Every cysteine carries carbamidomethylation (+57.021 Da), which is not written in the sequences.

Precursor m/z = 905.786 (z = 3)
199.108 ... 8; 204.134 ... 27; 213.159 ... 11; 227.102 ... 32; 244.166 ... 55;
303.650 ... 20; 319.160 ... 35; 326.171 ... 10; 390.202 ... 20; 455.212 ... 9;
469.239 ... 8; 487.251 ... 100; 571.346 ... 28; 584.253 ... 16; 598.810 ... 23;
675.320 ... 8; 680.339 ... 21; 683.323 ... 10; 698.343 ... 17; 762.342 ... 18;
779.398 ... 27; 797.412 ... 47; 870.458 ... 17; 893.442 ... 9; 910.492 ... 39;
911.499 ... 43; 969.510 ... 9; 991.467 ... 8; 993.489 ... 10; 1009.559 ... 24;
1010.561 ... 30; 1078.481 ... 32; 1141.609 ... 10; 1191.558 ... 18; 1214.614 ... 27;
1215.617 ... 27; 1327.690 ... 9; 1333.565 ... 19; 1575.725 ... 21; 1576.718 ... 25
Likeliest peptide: VHTSTATVLVMPEVEEVEYEIDPK - highly likely
Calculated mass: 2714.3361 Da | Backbone bonds with an ion: 7 of 23 | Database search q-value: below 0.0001 | Organism: Streptococcus mutans | Measured neutral mass: 2714.336 Da
Assignments: y2 (244.166), int PEV (326.171), b8-H2O++ (390.202), int PEVE (455.212), int PEVEE (584.253), y11++ (675.320), b7-H2O (680.339), int PEVEEV (683.323), b7 (698.343), b8-H2O (779.398), b8 (797.412), b9 (910.492), b9 isotope (911.499), b10 (1009.559), b10 isotope (1010.561), y13 (1575.725), y13 isotope (1576.718)

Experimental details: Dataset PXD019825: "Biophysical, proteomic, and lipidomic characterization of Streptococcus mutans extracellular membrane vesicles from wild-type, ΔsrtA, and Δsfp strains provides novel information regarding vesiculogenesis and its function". The sample is from Streptococcus mutans serotype C. Recorded for this sample: material: cytoplasmic membrane; medium: Terleckyj defined medium; genotype: sfp deletion. Proteolytic enzyme: trypsin. Measurements were performed with Q Exactive HF as the instrument.